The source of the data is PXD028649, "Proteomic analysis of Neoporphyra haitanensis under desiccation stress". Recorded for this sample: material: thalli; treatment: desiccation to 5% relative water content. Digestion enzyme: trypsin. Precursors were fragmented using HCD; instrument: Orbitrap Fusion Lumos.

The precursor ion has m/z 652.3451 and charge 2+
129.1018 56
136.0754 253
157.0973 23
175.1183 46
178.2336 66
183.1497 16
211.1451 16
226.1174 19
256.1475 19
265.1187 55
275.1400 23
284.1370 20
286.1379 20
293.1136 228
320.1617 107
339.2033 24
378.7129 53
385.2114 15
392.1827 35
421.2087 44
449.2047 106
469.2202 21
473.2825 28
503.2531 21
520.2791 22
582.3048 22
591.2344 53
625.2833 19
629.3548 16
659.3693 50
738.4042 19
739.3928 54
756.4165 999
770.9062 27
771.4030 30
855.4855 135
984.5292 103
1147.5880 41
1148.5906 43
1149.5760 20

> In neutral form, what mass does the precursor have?
By the relation M = (m/z − 1.00728) × 2, M is 1302.676 Da.

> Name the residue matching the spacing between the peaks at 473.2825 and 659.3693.
Between the peaks lies a gap of 186.0868, matching tryptophan (W), for which the residue mass is 186.0793.

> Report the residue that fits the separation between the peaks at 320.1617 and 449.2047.
The match is glutamate (E): gap 129.0430, residue mass 129.0426.

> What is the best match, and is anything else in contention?
- GVYEVPWANIR (99%)

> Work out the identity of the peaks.
a2 = 129.1018, immonium Y = 136.0754, b2 = 157.0973, y1 = 175.1183, YE-CO internal = 265.1187, YE internal = 293.1136, b3 = 320.1617, y6++ = 378.7129, VYE internal = 392.1827, a4 = 421.2087, b4 = 449.2047, PWAN internal = 469.2202, y4 = 473.2825, PWANI internal = 582.3048, y5 = 659.3693, y6-NH3 = 739.3928, y6 = 756.4165, y7 = 855.4855, y8 = 984.5292, y9 = 1147.5880, y9 13C = 1148.5906

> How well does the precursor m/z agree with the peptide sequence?
The theoretical m/z is 652.3433, which gives an error of +2.7 ppm.

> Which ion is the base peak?
The ion y6 gives the peak at m/z 756.4165; it corresponds to the last 6 residues (PWANIR), charge 1+.